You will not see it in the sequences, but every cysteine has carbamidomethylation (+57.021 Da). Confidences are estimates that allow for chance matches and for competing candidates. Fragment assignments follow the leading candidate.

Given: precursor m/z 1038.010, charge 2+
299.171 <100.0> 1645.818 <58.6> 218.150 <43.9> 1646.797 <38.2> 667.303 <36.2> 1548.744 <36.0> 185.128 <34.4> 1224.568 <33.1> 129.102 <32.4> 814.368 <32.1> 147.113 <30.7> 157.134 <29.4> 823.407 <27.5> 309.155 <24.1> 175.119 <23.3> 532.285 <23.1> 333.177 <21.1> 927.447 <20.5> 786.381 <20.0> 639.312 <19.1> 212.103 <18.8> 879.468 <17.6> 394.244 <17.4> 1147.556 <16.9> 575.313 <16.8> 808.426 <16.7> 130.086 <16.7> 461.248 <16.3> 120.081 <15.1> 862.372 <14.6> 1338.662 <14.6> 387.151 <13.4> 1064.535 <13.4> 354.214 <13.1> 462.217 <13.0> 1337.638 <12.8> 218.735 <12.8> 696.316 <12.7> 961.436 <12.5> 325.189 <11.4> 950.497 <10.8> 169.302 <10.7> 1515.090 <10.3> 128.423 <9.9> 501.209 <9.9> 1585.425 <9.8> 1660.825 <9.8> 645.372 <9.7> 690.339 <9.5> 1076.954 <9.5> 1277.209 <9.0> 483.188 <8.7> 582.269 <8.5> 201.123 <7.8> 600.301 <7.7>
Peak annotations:
ion	m/z
y1	175.119
y4	461.248
y5	532.285
y6	645.372
y7	808.426
y8	879.468
y9	950.497
y10	1064.535
y11	1224.568
y12	1337.638
y14	1548.744
y15	1645.818
y15²⁺	823.407
b2	185.128
b3	299.171
a2	157.134
internal PN	212.103
internal PPN	309.155
internal PNI	325.189
internal PPNIC	582.269
internal PPNICN	696.316
Top hit: LANMPPNICNAAYLASQAR
Confidence: 0.99
PTMs: only the fixed ones; Molecular formula: C88H143N27O27S2; Protein: Probable cytosol aminopeptidase (pepA, B4F2N1); Observed mass: 2074.005 Da; Order taken from the database: L1-A2, P6-N7, S16-A18

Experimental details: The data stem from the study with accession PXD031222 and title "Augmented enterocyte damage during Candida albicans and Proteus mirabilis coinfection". The study's record names Candida albicans and Proteus mirabilis HI4320. Sample conditions: strain: HI4320; medium: KBM cell culture medium; treatment: none (unconditioned medium); time: 5 h. Proteolytic enzyme: trypsin. Spectra from Q Exactive HF.